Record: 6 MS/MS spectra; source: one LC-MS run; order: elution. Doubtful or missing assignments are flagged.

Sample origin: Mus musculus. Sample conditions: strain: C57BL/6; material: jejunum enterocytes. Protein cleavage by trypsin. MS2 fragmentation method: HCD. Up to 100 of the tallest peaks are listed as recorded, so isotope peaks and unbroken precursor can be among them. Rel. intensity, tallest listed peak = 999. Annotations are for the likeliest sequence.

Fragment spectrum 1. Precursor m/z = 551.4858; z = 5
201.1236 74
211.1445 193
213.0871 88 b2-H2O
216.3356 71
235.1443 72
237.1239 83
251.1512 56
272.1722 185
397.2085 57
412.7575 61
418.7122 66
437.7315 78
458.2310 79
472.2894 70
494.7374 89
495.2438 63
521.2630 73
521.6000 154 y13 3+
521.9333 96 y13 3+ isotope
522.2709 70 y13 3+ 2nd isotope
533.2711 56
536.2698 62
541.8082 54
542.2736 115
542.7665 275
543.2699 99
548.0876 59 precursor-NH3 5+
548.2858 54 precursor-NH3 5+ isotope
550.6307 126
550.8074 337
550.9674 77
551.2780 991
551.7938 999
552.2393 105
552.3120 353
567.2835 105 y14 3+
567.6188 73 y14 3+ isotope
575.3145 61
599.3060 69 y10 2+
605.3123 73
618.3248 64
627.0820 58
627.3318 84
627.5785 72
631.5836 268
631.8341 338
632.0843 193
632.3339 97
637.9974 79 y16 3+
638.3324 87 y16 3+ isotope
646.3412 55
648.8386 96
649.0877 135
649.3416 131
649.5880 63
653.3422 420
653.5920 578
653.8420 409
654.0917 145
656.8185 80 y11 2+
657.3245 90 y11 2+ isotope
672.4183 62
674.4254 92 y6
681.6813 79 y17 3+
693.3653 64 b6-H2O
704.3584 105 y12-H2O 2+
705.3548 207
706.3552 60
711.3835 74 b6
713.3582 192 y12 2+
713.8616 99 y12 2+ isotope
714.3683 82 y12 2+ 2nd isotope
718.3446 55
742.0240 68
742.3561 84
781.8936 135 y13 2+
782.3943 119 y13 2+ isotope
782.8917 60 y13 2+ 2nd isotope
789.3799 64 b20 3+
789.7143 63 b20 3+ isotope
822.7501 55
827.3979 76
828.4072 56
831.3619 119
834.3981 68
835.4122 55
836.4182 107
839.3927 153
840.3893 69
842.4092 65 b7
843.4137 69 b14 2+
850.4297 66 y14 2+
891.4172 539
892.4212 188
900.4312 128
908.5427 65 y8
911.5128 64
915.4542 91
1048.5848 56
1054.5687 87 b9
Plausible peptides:
1) [Acetyl]-TSNRPLMVIHHLDEC[Carbamidomethyl]PHSQALKK (confidence 55%)

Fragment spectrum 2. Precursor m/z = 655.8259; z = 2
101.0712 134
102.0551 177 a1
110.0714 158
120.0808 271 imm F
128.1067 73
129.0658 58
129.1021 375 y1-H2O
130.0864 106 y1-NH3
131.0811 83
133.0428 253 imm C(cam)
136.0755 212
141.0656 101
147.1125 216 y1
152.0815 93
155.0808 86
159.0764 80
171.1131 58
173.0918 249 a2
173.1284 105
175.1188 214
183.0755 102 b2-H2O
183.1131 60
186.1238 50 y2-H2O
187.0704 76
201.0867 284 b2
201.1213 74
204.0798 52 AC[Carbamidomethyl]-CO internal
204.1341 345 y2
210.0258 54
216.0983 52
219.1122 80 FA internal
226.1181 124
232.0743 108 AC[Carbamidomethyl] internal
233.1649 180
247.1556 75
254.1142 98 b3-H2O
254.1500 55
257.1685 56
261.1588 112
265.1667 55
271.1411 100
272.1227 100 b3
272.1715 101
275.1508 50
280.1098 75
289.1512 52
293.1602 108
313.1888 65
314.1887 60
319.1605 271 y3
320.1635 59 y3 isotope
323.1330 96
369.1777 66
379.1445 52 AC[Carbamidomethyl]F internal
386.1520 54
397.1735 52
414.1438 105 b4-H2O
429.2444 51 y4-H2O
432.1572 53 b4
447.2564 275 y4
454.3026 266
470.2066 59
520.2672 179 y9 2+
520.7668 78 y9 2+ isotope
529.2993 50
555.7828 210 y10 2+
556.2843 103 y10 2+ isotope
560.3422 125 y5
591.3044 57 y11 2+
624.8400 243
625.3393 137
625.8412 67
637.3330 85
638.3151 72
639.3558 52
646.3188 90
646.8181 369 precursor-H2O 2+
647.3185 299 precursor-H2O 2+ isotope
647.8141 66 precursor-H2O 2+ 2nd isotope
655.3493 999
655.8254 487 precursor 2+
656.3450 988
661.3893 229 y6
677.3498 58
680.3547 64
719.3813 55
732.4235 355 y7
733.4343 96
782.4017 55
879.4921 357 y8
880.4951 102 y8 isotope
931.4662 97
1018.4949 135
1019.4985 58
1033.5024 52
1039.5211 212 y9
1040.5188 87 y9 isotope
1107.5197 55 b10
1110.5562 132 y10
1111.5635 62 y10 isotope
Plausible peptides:
1) EAAC[Carbamidomethyl]FATIKDGK (confidence 99%)
Modified residues: carbamidomethylation on C4
Order taken from the database: none

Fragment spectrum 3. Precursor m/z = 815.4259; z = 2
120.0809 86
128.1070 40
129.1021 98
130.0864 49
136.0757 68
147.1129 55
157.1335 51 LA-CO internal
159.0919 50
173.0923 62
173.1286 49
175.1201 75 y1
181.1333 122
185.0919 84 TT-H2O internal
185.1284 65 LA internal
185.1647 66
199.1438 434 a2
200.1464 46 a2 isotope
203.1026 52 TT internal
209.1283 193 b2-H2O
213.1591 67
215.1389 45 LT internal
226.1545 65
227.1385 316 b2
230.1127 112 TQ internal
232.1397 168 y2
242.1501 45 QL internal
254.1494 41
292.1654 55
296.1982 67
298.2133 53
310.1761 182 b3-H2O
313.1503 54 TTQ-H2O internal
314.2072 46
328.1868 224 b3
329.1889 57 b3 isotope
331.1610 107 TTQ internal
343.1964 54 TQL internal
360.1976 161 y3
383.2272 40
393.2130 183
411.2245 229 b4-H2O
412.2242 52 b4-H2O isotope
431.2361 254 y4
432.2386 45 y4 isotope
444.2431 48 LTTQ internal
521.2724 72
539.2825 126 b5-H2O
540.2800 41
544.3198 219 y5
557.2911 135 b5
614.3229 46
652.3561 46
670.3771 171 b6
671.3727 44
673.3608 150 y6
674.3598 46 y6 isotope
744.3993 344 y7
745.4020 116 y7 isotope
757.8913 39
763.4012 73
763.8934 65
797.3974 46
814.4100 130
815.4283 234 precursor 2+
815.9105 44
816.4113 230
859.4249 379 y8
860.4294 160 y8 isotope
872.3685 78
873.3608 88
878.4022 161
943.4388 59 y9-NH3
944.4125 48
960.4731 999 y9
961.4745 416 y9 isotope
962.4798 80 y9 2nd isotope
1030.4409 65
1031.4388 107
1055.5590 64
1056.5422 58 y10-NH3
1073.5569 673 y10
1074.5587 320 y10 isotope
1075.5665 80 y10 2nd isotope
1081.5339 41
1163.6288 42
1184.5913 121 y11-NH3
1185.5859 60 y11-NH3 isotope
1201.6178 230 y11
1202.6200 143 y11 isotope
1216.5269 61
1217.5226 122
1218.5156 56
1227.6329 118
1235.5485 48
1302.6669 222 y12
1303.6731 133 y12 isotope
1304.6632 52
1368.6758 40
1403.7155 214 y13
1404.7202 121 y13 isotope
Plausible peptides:
1) [Acetyl]-ALTTQLTDAELAQGR (confidence 85%)
Modified residues: acetylation on the N-terminus
Order taken from the database: A1-L2

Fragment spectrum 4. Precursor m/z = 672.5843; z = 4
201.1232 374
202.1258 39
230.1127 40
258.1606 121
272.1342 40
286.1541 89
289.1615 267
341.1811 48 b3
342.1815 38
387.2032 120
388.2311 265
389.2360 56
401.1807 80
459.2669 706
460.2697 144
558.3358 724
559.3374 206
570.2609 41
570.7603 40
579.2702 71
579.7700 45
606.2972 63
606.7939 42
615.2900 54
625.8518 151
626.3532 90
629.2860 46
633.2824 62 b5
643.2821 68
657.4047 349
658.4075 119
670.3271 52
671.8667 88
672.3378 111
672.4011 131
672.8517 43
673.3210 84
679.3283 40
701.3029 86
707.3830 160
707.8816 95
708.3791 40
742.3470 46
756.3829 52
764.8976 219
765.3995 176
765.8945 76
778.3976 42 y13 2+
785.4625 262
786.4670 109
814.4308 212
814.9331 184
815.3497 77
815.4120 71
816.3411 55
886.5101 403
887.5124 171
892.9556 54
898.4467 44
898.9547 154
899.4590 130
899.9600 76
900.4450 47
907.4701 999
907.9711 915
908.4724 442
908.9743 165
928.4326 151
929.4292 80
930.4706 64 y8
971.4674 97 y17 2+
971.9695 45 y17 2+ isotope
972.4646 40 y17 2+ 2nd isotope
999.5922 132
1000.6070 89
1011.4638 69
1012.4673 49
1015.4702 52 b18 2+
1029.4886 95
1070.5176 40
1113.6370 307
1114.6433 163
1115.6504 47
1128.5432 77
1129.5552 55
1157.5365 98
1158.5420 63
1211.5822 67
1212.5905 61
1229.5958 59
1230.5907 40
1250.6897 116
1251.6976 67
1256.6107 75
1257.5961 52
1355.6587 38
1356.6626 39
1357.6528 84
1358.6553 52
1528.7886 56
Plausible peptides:
1) [Acetyl]-QGLYELSANNFELHVSQGNHFIK (confidence 35%)

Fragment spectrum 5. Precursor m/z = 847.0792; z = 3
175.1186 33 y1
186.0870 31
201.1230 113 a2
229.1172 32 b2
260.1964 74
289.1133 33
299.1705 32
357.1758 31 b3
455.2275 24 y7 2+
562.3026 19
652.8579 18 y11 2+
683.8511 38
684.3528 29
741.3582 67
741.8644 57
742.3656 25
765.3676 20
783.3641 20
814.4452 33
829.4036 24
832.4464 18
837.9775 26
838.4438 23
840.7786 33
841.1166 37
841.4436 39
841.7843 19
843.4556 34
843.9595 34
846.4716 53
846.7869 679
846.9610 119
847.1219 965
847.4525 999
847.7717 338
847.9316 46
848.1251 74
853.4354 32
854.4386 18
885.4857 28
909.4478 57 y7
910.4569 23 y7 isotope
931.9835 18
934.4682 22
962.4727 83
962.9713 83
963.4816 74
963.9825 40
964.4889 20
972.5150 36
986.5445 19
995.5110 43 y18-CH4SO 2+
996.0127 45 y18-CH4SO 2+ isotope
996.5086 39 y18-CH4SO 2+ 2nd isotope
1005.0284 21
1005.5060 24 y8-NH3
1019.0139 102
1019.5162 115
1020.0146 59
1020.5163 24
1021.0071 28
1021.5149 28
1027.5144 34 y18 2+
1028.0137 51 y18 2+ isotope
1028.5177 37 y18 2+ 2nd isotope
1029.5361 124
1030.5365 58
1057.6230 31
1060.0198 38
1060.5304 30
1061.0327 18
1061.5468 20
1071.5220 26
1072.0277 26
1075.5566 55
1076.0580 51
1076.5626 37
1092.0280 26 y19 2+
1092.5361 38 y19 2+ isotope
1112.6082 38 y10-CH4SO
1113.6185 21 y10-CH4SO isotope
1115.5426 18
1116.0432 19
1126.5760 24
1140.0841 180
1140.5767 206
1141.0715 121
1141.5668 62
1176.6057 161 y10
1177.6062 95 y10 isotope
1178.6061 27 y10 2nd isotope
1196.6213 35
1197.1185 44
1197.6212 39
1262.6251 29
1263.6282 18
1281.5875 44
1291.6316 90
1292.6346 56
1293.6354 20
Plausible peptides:
1) DIQEGADM[Dioxidation]LMVKPGLPYLDM[Oxidation]VR (confidence 20%)
2) DIQEGADMLM[Dioxidation]VKPGLPYLDM[Oxidation]VR (confidence 20%)
These differ only in where the modification sits.

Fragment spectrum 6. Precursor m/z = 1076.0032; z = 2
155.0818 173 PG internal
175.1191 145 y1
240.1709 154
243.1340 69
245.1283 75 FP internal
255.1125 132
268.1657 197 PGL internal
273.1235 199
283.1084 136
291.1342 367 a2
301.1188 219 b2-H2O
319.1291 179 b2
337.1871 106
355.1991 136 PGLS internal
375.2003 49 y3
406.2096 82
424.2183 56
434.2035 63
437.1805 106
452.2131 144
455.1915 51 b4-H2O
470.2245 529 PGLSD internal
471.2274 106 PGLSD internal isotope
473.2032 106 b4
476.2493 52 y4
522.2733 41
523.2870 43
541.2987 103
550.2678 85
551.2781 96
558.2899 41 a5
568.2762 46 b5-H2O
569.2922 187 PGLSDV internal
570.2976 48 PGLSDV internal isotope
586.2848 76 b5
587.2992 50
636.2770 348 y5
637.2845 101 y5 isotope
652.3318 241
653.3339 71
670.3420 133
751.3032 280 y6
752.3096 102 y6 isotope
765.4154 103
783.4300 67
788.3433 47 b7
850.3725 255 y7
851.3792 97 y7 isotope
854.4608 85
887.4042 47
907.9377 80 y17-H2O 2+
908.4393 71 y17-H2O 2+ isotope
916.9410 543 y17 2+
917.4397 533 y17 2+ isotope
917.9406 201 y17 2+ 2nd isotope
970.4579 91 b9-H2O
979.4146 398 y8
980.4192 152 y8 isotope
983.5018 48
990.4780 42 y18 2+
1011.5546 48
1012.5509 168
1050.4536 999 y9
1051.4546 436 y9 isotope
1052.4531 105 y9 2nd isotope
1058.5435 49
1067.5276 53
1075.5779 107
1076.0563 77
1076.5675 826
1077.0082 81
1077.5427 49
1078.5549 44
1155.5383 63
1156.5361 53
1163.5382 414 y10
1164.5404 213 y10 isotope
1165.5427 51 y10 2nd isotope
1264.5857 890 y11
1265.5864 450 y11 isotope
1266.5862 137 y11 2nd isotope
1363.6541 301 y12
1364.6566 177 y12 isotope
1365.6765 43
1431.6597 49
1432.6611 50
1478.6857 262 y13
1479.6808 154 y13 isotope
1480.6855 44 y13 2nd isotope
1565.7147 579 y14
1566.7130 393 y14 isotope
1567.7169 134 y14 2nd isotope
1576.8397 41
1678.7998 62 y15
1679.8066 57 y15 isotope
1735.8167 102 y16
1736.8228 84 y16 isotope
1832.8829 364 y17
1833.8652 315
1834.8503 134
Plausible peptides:
1) [Acetyl]-EFPGLSDVTIAEVDC[Carbamidomethyl]TAER (confidence 55%)